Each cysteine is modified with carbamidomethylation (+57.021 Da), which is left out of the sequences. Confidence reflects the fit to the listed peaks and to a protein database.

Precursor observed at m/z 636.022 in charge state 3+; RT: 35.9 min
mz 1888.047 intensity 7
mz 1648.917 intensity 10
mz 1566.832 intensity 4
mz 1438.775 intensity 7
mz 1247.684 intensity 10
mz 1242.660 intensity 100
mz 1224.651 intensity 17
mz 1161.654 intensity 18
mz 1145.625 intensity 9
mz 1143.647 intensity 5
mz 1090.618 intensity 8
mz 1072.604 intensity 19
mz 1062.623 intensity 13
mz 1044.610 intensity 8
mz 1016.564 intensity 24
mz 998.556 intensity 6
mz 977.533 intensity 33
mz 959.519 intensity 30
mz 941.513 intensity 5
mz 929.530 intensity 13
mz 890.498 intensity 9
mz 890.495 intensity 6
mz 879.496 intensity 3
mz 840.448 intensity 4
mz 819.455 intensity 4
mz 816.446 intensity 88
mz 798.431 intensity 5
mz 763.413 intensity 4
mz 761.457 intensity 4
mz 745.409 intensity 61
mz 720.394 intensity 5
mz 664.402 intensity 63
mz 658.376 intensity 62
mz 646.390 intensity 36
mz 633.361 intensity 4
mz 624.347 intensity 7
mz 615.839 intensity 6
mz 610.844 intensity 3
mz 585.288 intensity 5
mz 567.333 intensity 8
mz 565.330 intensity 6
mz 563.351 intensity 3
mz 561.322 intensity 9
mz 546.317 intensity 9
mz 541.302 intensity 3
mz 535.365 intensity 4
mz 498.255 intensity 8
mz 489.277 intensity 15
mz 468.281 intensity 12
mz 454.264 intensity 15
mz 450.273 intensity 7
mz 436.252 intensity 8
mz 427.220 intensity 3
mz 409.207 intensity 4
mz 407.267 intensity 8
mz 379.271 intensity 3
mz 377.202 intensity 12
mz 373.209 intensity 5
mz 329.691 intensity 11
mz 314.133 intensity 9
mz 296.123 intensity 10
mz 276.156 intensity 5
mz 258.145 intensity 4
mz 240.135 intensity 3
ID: EKPLPVPESIASPALTEK [99%]
Calculated mass: 1905.0459 Da | Explained intensity: 84% | Bond coverage: 13 of 17 | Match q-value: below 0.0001 | Neutral mass: 1905.044 Da | Stretches of unproven order: E1-K2, P3-L4, A14-L15, E17-K18
Fragment annotation:
b2-H2O 240.135
b2 258.145
y2 276.156
int PES-H2O 296.123
int PES 314.133
y6^2 329.691
y7^2 373.209
y3 377.202
int PLPV 407.267
int PESI 427.220
b4-H2O 450.273
b4 468.281
int PESIA 498.255
y5 561.322
b5 565.330
int PESIAS 585.288
b12-H2O^2 615.839
int PLPVPE 633.361
b6-H2O 646.390
y6 658.376
b6 664.402
y7 745.409
b7 761.457
y8-H2O 798.431
y8 816.446
b8 890.498
y9 929.530
b9-H2O 959.519
b9 977.533
y10-H2O 998.556
y10 1016.564
a10 1062.623
b10-H2O 1072.604
b10 1090.618
b11-H2O 1143.647
b11 1161.654
y12-H2O 1224.651
y12 1242.660
y14 1438.775
y16 1648.917

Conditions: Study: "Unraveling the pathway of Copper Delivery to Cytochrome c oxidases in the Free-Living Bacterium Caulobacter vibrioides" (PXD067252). The biological source of the sample is Caulobacter vibrioides NA1000. Proteolysis was carried out with trypsin. Source instrument: timsTOF Pro.